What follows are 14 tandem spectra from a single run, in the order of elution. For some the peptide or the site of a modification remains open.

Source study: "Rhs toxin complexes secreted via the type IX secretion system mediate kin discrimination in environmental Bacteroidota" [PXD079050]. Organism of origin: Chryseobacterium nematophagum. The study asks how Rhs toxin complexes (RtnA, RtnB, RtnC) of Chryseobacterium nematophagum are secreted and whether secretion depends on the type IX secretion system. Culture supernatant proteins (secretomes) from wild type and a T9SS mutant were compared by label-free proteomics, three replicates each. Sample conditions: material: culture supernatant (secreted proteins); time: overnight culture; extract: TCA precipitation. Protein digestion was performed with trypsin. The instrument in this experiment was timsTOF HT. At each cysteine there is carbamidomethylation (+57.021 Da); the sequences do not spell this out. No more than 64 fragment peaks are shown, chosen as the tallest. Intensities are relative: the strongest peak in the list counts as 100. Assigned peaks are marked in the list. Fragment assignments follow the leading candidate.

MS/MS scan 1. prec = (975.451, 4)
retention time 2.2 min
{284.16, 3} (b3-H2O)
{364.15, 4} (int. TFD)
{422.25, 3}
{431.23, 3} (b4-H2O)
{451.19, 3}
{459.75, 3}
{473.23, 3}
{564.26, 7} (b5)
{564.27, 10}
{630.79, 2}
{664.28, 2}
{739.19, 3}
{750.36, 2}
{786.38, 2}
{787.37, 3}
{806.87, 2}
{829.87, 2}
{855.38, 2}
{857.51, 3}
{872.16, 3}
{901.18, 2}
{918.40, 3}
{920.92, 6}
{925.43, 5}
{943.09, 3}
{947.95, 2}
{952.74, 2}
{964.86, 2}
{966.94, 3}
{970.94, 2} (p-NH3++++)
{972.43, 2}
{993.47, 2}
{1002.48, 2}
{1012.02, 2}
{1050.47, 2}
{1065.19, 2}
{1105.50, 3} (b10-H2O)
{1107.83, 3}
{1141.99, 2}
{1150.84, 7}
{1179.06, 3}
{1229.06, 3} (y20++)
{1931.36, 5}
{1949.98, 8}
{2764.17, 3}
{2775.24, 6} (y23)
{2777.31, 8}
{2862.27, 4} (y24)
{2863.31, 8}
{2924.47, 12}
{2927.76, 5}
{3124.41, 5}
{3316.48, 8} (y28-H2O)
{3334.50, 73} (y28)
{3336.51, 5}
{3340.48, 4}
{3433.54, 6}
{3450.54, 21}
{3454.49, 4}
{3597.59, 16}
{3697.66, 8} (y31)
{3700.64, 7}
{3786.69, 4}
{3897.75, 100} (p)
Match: ISTFDPNNFSFGNTFTDHMIICEYENGKWGEVK selected as M+1
Match confidence: low

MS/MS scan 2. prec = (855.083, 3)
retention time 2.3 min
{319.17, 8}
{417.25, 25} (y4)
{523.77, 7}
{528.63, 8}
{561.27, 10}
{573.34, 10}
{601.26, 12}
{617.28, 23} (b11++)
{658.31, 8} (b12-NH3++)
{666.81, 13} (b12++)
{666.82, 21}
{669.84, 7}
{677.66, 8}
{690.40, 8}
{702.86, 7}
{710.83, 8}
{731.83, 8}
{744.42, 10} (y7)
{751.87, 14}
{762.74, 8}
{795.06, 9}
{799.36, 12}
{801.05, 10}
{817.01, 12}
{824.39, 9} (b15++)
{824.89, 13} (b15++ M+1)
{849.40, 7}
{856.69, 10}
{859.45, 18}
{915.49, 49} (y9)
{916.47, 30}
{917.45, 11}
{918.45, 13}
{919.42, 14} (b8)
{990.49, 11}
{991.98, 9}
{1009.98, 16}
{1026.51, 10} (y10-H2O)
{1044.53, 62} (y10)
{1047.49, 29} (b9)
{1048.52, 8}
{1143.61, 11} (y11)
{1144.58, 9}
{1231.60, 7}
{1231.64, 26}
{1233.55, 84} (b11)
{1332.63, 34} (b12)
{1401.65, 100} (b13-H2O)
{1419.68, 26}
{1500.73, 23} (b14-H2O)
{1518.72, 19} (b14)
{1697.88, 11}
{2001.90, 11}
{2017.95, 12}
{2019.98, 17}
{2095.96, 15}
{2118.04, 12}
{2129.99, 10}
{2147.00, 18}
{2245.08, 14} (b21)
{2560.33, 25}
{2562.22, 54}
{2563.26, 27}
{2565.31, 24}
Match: YDSVHGIFQGEVSVEGNDLVVNGK selected as M+1
Match confidence: moderate
Could also be: YDSVHGIFQGEVSVEGN(+0.98)DLVVNGK, very low

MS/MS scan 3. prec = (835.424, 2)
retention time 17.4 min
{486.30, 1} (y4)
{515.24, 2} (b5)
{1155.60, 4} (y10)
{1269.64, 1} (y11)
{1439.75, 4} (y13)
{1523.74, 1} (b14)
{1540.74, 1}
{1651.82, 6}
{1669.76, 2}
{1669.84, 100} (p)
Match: TQ(+0.98)IGNPEGEEKPNKK
Match confidence: high

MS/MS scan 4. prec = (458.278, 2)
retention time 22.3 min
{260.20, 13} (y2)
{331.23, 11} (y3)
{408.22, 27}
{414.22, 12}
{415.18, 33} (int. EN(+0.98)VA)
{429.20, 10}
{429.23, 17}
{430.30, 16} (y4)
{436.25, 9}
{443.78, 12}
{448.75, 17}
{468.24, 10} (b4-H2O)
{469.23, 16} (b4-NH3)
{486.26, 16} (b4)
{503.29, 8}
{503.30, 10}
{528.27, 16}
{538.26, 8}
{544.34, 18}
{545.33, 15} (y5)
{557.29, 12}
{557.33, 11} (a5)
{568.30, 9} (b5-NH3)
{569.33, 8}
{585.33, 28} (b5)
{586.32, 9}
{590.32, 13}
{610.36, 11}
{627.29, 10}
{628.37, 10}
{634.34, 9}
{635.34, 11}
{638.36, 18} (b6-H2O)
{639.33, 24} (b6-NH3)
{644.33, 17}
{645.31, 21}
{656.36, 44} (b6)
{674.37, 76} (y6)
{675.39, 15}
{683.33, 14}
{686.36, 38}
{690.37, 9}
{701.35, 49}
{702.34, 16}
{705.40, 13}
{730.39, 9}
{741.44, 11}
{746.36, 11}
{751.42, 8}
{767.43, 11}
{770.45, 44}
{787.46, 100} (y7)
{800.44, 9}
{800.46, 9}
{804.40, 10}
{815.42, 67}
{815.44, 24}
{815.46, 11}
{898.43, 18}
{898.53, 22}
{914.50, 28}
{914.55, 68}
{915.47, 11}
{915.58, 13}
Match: KIEN(+0.98)VAIK
Match confidence: very high

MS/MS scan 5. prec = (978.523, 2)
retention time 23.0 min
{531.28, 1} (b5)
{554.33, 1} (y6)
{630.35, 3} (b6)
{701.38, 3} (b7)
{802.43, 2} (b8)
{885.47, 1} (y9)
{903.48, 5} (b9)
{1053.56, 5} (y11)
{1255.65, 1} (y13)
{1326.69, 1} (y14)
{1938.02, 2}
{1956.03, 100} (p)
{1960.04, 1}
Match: TKTAEVATTPATTEPAAPAK
Match confidence: high
Source protein: DUF1573 domain-containing protein (D1632_06425, A0A3M7LBB2)
Position in protein: 121-140

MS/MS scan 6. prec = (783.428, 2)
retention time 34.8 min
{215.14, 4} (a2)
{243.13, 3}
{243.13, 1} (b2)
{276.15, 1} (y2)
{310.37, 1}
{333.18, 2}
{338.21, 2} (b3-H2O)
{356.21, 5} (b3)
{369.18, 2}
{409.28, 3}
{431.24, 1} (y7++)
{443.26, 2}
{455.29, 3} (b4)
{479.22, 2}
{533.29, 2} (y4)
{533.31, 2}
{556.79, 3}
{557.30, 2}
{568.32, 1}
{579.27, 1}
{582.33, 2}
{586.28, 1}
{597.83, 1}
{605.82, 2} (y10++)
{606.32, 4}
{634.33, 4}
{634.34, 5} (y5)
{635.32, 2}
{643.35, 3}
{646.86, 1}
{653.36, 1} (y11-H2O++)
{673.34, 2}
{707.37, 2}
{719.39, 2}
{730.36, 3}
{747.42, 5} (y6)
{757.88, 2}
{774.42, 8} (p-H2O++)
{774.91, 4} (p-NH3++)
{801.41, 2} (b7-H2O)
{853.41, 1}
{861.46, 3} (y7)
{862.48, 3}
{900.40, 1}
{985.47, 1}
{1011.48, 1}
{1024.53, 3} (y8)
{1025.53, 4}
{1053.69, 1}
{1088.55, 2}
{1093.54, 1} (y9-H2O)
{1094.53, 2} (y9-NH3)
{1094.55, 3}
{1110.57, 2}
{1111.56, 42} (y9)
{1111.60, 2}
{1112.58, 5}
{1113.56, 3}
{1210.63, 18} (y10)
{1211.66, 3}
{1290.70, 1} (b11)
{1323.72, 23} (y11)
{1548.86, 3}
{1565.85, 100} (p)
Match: ELLVSYNLTKQ(+0.98)EK
Match confidence: very high

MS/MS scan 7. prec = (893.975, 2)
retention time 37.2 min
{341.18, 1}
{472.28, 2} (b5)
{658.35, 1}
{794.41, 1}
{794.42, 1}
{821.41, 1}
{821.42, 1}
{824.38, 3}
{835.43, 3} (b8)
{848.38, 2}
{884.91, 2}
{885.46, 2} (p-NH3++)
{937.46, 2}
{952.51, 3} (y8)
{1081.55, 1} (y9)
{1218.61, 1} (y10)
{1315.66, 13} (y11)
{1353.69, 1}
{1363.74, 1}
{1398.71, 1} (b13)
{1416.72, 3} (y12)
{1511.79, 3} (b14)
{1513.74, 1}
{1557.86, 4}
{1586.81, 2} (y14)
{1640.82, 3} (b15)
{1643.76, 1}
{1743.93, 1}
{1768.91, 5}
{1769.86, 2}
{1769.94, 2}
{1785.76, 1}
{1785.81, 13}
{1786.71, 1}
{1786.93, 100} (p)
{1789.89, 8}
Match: SIGLTPHEPLESHIEK
Match confidence: very high
Source protein: Ribosome-associated translation inhibitor RaiA (D1631_17150, A0A3M7L9B3)
Position in protein: 7-22

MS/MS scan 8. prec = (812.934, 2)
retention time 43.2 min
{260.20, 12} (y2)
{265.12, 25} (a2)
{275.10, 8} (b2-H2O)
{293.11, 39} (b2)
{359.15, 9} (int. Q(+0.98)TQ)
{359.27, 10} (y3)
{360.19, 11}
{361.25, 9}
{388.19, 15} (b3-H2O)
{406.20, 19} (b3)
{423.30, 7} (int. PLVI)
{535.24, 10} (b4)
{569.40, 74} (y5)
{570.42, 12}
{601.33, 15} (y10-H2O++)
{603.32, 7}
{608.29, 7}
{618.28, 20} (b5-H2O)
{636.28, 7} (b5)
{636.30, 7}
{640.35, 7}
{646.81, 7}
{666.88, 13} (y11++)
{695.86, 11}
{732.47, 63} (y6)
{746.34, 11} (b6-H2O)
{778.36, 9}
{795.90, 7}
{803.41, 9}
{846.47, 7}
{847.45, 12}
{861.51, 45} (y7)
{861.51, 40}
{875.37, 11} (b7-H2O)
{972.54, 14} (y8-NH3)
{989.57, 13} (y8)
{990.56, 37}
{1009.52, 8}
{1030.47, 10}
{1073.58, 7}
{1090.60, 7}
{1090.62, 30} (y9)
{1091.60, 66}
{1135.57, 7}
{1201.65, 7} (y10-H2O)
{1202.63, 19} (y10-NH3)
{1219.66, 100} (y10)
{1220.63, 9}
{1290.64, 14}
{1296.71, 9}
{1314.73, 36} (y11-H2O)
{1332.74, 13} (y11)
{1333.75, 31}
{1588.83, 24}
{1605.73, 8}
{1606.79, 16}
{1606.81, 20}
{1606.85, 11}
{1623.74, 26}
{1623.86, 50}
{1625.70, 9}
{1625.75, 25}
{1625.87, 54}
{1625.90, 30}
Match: EYIQ(+0.98)TQEYPLVIK
Match confidence: high
Could also be: EYIQTQ(+0.98)EYPLVIK, very low
Source protein: Phosphoribosylamine--glycine ligase (purD, A0A3M7LCL0)
Position in protein: 129-141

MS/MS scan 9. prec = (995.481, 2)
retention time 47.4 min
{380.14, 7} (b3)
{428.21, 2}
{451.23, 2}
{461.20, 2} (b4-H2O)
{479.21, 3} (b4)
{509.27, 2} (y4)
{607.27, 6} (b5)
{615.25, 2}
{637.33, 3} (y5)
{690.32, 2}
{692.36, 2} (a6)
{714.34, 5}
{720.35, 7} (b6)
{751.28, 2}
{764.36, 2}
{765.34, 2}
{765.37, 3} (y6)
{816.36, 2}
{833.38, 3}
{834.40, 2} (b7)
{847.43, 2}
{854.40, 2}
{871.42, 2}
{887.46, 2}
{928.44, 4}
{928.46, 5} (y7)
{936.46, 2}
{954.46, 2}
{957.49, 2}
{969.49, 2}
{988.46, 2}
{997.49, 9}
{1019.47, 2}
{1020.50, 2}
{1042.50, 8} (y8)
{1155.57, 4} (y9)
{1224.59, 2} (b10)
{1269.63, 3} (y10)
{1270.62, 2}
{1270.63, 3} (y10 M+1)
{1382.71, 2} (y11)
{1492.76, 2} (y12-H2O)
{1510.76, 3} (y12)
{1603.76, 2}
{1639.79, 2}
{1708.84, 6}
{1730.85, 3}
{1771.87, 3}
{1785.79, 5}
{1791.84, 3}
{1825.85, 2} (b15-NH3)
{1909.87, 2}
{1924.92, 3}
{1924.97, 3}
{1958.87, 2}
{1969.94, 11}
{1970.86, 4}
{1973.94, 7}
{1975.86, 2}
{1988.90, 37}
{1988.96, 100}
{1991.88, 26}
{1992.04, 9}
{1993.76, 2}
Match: TDYVQLNLNYQQQFSK selected as M+1
Match confidence: high

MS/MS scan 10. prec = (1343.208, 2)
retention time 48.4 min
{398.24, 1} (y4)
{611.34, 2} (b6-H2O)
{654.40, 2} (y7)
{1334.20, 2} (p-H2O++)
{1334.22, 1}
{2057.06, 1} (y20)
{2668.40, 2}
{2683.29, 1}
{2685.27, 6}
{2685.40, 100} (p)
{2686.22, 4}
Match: ESVVTLPSGLQYEIITEGN(+0.98)GAKPGPK
Match confidence: low
Could also be: ESVVTLPSGLQ(+0.98)YEIITEGNGAKPGPK, very low

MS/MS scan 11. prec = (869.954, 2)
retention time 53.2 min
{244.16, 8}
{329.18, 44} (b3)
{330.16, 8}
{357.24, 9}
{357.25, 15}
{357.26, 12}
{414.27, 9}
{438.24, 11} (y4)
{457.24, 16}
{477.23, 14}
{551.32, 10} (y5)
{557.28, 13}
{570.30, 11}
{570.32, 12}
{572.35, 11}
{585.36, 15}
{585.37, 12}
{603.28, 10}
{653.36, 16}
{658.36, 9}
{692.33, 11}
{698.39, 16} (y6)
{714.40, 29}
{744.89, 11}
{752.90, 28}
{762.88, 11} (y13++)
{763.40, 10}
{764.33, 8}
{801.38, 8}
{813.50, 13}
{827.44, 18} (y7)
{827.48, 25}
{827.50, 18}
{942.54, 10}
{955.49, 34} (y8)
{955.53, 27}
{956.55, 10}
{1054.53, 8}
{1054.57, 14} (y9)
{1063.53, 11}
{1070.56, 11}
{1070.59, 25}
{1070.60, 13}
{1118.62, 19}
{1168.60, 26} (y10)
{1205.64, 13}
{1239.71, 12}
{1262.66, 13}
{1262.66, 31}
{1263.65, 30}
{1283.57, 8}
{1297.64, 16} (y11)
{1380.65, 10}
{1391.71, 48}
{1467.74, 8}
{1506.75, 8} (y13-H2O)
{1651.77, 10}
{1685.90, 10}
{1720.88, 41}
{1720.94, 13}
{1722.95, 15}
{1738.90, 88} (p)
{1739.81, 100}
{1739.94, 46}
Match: TINIQ(+0.98)NVQEFIGYAK
Match confidence: high
Could also be: TINIQN(+0.98)VQEFIGYAK, very low

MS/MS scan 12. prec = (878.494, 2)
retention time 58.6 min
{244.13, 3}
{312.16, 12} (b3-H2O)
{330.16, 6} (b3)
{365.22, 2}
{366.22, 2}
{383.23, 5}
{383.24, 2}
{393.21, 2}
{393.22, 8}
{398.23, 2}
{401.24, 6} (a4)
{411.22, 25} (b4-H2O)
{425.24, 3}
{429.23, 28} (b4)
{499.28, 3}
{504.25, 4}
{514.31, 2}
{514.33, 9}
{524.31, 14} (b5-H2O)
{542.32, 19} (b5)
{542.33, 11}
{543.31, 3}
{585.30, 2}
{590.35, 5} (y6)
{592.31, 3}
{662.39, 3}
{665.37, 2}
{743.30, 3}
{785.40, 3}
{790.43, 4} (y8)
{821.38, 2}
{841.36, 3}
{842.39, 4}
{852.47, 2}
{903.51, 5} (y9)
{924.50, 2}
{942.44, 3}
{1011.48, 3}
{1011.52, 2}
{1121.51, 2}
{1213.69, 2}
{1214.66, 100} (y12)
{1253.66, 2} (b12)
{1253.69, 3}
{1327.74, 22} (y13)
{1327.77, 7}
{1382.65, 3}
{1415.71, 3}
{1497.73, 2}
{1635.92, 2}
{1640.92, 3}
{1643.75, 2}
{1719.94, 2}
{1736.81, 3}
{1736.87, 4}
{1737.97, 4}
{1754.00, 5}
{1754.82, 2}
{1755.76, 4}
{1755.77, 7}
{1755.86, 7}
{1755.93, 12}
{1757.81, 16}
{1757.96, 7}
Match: ELSVIPN(+0.98)VIEASVISGK
Match confidence: high
Source protein: AsnC family transcriptional regulator (D1631_15395, A0A3M7TJD9)
Position in protein: 87-103

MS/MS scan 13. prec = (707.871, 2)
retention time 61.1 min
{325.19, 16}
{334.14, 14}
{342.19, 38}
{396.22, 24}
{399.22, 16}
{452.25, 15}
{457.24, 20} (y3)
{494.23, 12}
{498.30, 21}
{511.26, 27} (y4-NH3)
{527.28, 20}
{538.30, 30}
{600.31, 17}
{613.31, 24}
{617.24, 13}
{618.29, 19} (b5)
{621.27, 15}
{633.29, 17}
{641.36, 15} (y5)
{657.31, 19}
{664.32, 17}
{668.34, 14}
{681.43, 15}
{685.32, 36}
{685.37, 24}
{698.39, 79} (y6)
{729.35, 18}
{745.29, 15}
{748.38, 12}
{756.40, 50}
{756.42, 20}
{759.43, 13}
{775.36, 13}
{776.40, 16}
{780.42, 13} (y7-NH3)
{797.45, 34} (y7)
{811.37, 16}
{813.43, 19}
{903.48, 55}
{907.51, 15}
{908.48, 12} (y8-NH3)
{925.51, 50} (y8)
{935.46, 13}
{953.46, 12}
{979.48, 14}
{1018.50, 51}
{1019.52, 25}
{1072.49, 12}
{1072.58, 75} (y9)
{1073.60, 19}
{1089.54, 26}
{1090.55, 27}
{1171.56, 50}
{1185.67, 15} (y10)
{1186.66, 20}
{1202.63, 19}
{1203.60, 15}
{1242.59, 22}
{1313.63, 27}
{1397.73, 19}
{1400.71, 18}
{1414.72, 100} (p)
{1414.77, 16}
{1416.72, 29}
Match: NN(+0.98)LFQVGLAYKF
Match confidence: moderate
Could also be: N(+0.98)NLFQVGLAYKF, very low

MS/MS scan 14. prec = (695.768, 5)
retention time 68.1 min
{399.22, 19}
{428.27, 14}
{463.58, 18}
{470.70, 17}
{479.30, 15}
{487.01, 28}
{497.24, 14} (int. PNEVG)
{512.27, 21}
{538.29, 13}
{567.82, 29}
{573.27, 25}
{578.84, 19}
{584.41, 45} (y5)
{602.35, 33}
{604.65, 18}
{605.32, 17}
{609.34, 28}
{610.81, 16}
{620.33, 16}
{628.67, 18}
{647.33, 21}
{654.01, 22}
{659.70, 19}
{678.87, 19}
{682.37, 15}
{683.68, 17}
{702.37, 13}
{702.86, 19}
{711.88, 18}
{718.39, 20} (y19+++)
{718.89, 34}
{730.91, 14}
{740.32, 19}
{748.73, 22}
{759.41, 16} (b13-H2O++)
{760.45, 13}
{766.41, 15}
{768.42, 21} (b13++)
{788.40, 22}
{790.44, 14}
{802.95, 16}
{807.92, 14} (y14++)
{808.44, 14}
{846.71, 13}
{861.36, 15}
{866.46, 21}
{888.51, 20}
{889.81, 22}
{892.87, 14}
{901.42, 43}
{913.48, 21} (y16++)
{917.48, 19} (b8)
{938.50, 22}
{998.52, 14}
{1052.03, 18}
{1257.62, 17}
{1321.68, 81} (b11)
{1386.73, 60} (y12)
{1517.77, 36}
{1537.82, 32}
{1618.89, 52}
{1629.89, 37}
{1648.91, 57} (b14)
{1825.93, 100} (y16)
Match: LKADNFVEKEFITIPNEVGDQMNAWVLKPK selected as M+1
Match confidence: low